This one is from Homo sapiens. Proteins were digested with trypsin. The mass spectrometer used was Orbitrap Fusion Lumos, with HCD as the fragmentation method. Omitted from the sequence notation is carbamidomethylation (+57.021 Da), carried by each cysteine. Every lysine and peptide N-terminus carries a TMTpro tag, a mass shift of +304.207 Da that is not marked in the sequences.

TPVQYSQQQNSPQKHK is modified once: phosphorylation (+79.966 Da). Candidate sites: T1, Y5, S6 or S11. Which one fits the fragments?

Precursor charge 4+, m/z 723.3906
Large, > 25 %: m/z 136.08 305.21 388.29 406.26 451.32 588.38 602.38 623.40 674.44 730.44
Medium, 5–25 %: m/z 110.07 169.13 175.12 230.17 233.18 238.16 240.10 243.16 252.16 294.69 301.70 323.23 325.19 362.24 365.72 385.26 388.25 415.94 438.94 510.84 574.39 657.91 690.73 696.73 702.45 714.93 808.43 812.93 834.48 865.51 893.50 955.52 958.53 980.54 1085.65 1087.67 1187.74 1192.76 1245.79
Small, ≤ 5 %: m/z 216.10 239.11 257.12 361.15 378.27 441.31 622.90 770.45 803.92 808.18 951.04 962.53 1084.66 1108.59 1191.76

It sits on S11: TPVQYSQQQNS[Phospho]PQKHK. b6 at 980.54 and b7 at 1108.59 can be matched with the modification on S11, but not with it on S6. With the modification on S11 there is a fit to b5 at 893.50, b6 at 980.54 and b7 at 1108.59; with it on Y5 there is not. Modification at S11 explains b1 at 406.26, b3 at 602.38 and b4 at 730.44; modification at T1 does not.

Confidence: 99%
What each peak is: 451.32 is y1, 588.38 is y2, 294.69 is y2 2+, 510.84 is y3 2+, 1245.79 is y5, 623.40 is y5 2+, 415.94 is y5 3+, 406.26 is b1, 602.38 is b3, 730.44 is b4, 893.50 is b5, 980.54 is b6, 1108.59 is b7, 657.91 is y6-H3PO4 2+, 714.93 is y7-H3PO4 2+, 962.53 is b6-H2O, 378.27 is a1, 574.39 is a3, 702.45 is a4, 865.51 is a5, 216.10 is SQ internal, 257.12 is QQ internal, 325.19 is PVQ internal, 110.07 is imm. H, 136.08 is imm. Y, 305.21 is tag ion